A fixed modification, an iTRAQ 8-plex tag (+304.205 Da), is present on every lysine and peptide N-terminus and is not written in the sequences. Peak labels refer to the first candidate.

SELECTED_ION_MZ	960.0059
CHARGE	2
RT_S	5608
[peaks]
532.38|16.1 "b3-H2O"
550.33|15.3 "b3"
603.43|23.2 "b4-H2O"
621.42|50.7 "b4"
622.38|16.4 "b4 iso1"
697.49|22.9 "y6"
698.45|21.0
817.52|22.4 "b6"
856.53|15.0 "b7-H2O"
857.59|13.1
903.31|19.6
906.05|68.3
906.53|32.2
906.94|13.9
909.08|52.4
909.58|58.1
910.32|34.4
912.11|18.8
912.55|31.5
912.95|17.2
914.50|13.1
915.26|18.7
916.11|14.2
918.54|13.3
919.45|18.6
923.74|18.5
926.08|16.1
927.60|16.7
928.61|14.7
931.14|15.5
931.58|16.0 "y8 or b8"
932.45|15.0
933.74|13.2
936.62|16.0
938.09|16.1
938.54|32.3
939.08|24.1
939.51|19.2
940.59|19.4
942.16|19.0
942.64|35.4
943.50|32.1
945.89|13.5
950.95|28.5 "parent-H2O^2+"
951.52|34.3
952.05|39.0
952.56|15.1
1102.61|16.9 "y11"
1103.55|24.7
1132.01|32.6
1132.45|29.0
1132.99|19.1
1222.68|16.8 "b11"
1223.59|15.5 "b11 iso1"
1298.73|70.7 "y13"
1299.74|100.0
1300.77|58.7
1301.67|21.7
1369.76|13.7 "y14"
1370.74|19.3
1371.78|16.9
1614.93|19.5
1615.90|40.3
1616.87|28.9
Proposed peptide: GSTAPVGGGSFPNITPR (90%)
Molecular formula: C77[13C]7H135N24[15N]O26 | Mass error: -12.6 ppm | Intensity explained: 22% | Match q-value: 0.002 | Residues whose order the peaks leave open: G1-T3, P5-V6, G7-F11, P12-R17

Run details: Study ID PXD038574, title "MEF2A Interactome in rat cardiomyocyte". The biological source of the sample is Rattus norvegicus. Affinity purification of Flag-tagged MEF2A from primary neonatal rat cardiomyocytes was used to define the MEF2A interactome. The sample: strain: Sprague Dawley; material: primary neonatal cardiomyocytes; treatment: anti-Flag immunoprecipitation; medium: DMEM/F12 with 10% fetal bovine serum; mixed conditions: 3 Flag-MEF2A transfected and 3 non-transfected control IPs. The protease here was trypsin. Mass spectrometer: Orbitrap Fusion. Fragmentation method: CID. Low-resolution MS/MS; allow 0.5 m/z on fragment masses.